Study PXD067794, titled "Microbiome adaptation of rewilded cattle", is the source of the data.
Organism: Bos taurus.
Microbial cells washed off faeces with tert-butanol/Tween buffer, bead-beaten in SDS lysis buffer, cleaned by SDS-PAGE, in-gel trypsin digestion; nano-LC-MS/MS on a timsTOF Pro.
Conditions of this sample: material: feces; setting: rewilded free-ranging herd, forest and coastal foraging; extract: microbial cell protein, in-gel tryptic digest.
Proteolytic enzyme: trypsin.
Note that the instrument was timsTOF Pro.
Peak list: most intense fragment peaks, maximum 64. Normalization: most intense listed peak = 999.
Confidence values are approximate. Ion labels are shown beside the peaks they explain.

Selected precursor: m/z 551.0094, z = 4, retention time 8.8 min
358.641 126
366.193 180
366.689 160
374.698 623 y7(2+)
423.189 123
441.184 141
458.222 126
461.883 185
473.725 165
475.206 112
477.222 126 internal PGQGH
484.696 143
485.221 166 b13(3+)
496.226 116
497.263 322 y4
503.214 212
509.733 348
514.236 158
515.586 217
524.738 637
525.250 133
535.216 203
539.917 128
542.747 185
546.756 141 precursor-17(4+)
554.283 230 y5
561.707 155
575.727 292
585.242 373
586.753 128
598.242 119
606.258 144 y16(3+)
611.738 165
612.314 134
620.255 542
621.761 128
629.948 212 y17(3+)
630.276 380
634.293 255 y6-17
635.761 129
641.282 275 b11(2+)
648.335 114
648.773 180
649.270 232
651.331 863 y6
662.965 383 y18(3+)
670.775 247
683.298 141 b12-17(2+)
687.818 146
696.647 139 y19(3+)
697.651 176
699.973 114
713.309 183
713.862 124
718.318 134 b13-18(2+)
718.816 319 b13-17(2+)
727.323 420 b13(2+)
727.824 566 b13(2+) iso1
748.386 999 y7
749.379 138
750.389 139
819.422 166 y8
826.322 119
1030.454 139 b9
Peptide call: LTVASH(+15.99)EEM(+15.99)HNTAPPGQGHR - 55% / LTVASHEEM(+15.99)H(+15.99)NTAPPGQGHR - 10%
Precursor neutral mass: 2200.008 Da